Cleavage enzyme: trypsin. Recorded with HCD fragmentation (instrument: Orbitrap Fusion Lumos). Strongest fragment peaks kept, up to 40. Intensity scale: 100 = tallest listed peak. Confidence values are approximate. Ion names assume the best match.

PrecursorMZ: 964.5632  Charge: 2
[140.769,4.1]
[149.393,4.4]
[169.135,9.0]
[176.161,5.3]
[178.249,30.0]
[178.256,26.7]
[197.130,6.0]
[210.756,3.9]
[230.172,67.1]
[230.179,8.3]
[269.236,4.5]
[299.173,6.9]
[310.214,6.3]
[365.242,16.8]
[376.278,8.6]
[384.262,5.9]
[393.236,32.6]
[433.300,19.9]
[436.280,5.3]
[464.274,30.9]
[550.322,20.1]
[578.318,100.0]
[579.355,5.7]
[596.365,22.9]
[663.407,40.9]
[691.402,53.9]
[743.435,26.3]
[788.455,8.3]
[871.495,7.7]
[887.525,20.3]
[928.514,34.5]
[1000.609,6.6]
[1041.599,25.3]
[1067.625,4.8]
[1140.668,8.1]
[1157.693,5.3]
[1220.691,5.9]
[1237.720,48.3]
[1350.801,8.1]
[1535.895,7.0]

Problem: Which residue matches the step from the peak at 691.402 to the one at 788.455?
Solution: The separation is 97.053, consistent with proline (P) at residue mass 97.053.

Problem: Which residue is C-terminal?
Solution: Lysine, K.

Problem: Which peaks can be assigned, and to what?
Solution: 376.28 y1, 433.30 y2, 596.37 y3, 743.44 y4, 871.50 y5, 928.51 y6, 1041.60 y7, 1140.67 y8, 1237.72 y9, 1350.80 y10, 1535.90 y12, 393.24 b1, 464.27 b2, 578.32 b3, 691.40 b4, 788.46 b5, 887.53 b6, 1000.61 b7, 1220.69 y9-NH3, 365.24 a1, 436.28 a2, 550.32 a3, 663.41 a4, 169.14 int PV-CO, 197.13 int PV, 299.17 int ANL, 310.21 int LPV, 230.17 tag ion

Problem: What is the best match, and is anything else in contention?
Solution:
  [TMT6plex]-YANLPVLGQFYGK[TMT6plex]	high

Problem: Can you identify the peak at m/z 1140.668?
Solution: Peak m/z 1140.668 -> y8: the last 8 residues (VLGQFYGK), charge 1+.